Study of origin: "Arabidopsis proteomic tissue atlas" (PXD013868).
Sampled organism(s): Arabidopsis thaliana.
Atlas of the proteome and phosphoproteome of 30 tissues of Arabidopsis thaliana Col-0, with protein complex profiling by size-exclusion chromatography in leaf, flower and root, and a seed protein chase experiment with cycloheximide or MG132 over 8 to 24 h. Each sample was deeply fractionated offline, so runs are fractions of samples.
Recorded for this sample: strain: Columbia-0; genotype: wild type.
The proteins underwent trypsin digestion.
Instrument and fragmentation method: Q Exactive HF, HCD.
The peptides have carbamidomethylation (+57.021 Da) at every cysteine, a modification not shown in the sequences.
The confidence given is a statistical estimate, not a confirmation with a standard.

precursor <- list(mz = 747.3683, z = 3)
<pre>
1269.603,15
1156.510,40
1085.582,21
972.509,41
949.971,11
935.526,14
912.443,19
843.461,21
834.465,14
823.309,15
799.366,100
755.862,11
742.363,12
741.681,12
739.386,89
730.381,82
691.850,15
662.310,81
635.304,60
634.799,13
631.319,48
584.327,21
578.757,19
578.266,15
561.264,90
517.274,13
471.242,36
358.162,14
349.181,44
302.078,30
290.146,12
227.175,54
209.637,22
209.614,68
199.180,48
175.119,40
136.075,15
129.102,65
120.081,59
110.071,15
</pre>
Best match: SPNHEEEGKFLELVNNIDR - 99%
Elemental formula: C96H150N28O34; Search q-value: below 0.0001; Protein: Protein STRUBBELIG-RECEPTOR FAMILY 1 (SRF1, Q06BH3); Organism: Arabidopsis thaliana
Fragment matches:
mz,ion
110.071,Imm-H
120.081,Imm-F
175.119,y1
290.146,y2
517.274,y4
578.266,b10^2+
631.319,y5
634.799,b11^2+
730.381,y6
741.681,precursor-17^3+
755.862,b13^2+
823.309,b7
843.461,y7
972.509,y8
1085.582,y9